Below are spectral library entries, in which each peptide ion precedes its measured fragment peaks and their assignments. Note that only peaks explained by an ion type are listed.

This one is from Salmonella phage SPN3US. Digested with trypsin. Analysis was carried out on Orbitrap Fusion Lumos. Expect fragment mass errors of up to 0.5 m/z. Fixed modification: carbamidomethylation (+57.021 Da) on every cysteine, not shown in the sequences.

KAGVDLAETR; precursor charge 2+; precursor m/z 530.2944
<pre>
(157.16,4) = y1-H2O
(175.18,17) = y1
(182.20,7) = b2-H2O
(183.19,13) = b2-NH3
(200.19,16) = b2
(229.24,4) = a3
(240.18,5) = b3-NH3
(259.17,5) = y2-NH3
(276.20,50) = y2
(356.31,11) = b4
(357.27,4) = b4 isotope
(454.27,4) = b5-NH3
(471.29,14) = b5
(476.29,14) = y4
(521.68,46) = parent-H2O 2+
(589.34,41) = y5
(704.38,45) = y6
(705.33,4) = y6 isotope
(784.43,15) = b8
(803.57,11) = y7
(860.49,96) = y8
(861.46,8) = y8 isotope
(931.52,100) = y9
(932.50,10) = y9 isotope
</pre>
Conf.: 99%

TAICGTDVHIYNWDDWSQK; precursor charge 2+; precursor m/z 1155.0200
<pre>
(110.16,22) = imm(H)
(129.06,52) = y1-H2O
(145.11,30) = a2
(147.21,37) = y1
(159.01,59) = imm(W)
(172.98,81) = b2
(257.19,46) = y2-H2O
(258.16,57) = a3
(275.24,35) = y2
(286.16,36) = b3
(345.16,17) = y3-NH3
(362.24,97) = y3
(446.22,23) = b4
(503.22,14) = b5
(531.18,19) = y4-NH3
(548.27,100) = y4
(663.38,61) = y5
(701.26,15) = b7-H2O
(719.24,30) = b7
(746.36,22) = y11 2+
(778.28,28) = y6
(800.30,23) = b8-H2O
(818.30,21) = b8
(927.41,27) = a9
(937.36,18) = b9-H2O
(955.31,90) = b9
(964.26,30) = y7
(1068.45,31) = b10
(1078.40,33) = y8
(1241.41,46) = y9
(1354.46,14) = y10
</pre>
Conf.: 99%

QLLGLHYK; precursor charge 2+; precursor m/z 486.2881
<pre>
(110.18,52) = imm(H)
(129.20,39) = y1-H2O
(136.16,25) = imm(Y)
(147.21,33) = y1
(214.27,60) = a2
(224.22,37) = b2-H2O
(242.22,19) = b2
(310.23,52) = y2
(337.19,13) = b3-H2O
(338.23,17) = b3-NH3
(355.22,26) = b3
(394.28,17) = b4-H2O
(447.25,50) = y3
(477.38,79) = parent-H2O 2+
(507.30,28) = b5-H2O
(560.29,12) = y4
(617.32,100) = y5
(644.36,20) = b6-H2O
(730.39,74) = y6
</pre>
Conf.: 99%

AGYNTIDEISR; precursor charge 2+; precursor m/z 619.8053
<pre>
(129.15,16) = b2
(136.08,100) = imm(Y)
(175.05,32) = y1
(262.16,16) = y2
(274.22,7) = b3-H2O
(292.14,10) = b3
(357.28,15) = y3-H2O
(375.24,16) = y3
(406.20,7) = b4
(417.34,6) = y7 2+
(486.25,10) = y4-H2O
(504.28,25) = y4
(584.27,8) = y10 2+
(610.68,31) = parent-H2O 2+
(732.38,61) = y6
(815.36,8) = y7-H2O
(833.46,60) = y7
(929.51,8) = y8-H2O
(947.46,52) = y8
(948.57,8) = y8 isotope
(1064.54,11) = b10
</pre>
Conf.: 99%

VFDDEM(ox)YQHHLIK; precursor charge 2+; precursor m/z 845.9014
<pre>
(110.14,17) = imm(H)
(120.15,83) = imm(F)
(129.13,45) = y1-H2O
(147.09,45) = y1
(219.20,100) = a2
(229.21,15) = b2-H2O
(247.28,36) = b2
(260.25,36) = y2
(373.41,33) = y3
(510.37,50) = y4
(578.36,15) = a5
(606.33,18) = b5
(647.47,35) = y5
(722.91,19) = y11 2+
(775.45,24) = y6
(796.49,38) = y12 2+
(837.19,29) = parent-H2O 2+
(938.53,30) = y7
</pre>
Conf.: 99%